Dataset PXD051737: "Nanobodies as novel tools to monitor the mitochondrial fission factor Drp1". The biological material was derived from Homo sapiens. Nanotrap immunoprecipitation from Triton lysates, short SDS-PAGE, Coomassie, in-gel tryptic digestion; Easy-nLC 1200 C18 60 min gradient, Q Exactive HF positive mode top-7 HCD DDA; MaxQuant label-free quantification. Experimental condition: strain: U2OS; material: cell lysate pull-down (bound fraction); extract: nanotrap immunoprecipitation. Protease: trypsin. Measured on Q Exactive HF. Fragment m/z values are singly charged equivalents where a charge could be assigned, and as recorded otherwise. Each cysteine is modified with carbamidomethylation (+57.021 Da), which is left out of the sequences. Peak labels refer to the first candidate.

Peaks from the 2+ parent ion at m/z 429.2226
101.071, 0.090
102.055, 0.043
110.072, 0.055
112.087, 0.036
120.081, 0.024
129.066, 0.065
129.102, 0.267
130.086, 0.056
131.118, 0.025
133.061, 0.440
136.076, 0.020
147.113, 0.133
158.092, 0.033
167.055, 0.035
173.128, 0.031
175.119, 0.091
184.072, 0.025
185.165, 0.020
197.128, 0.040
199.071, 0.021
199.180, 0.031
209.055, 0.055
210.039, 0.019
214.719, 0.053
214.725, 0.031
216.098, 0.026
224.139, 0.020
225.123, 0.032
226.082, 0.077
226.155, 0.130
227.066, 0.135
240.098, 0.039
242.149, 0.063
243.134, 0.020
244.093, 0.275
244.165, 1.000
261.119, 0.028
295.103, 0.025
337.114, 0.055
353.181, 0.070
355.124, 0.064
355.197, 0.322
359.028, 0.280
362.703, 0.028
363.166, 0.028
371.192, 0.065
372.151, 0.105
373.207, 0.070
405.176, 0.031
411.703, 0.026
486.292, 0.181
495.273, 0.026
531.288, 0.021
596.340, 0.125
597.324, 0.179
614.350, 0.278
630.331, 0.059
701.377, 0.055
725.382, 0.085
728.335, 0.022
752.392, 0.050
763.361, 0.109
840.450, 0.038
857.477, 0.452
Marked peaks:
- 101.071: Q immonium
- 102.055: E immonium
- 129.102: y1-H2O
- 130.086: y1-NH3
- 147.113: y1
- 216.098: a2
- 225.123: int. LE-H2O
- 226.082: b2-H2O
- 226.155: y2-H2O
- 227.066: b2-NH3
- 242.149: int. QL
- 243.134: int. LE
- 244.093: b2
- 244.165: y2
- 353.181: int. QLE-H2O
- 355.124: b3-NH3
- 355.197: y3-H2O
- 362.703: y6-H2O++
- 371.192: int. QLE
- 372.151: b3
- 373.207: y3
- 486.292: y4
- 596.340: y5-H2O
- 597.324: y5-NH3
- 614.350: y5
- 725.382: y6-NH3
Ranked matches:
  DQQLEPK (99%)
Mods: none
Precursor error: +1.9 ppm
Cleavages seen: 5 of 6
Protein match: Stromal membrane-associated protein 1 (SMAP1, Q8IYB5)
Location: 197-203
Taxon: Homo sapiens
Precursor neutral mass: 856.431 Da